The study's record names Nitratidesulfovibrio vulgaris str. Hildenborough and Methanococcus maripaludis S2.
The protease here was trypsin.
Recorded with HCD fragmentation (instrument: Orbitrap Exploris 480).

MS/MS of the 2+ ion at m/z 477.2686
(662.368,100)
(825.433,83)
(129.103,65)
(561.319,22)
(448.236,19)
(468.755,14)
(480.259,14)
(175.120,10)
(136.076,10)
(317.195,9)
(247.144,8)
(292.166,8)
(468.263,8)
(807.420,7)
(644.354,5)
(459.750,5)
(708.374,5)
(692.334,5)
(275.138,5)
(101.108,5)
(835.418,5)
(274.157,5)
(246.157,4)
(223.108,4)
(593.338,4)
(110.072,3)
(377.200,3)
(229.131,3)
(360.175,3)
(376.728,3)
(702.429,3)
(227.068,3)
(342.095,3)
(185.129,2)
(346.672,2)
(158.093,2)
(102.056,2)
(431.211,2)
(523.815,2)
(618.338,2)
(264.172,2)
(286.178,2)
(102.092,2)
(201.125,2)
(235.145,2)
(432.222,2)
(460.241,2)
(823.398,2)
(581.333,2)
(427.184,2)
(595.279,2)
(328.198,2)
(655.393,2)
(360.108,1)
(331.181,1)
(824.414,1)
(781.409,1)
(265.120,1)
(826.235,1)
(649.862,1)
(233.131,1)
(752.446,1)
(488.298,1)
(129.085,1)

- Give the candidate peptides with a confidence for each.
  KYTLAMAR, 99%

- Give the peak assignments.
  101.108: a1+; 136.076: imm. Y; 158.093: y1-NH3+; 175.120: y1+; 185.129: internal-LA; 229.131: y2-NH3+; 246.157: y2+; 264.172: a2+; 265.120: internal-YT; 274.157: b2-H2O+; 275.138: b2-NH3+; 286.178: internal-TLA; 292.166: b2+; 360.175: y3-NH3+; 377.200: y3+; 431.211: y4-NH3+; 448.236: y4+; 468.263: precursor-H2O++; 468.755: precursor-NH3++; 561.319: y5+; 644.354: y6-H2O+; 662.368: y6+; 708.374: b6+; 807.420: y7-H2O+; 825.433: y7+
Another precursor seems to contribute: EDDLYAAR [z=2] - 317.195: y3+; 360.108: b3+; 480.259: y4+; 823.398: y7+